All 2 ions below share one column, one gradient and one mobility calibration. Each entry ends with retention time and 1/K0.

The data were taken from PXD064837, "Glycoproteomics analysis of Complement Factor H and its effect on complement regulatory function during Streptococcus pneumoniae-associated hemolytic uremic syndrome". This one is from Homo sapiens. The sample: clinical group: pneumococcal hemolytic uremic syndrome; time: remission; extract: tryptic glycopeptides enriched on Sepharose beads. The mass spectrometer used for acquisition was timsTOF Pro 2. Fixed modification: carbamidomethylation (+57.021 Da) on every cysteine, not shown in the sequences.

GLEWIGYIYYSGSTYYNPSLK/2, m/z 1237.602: 19.7 min, 1/K0 1.225
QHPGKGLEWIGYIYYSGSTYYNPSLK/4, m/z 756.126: 17.4 min, 1/K0 0.898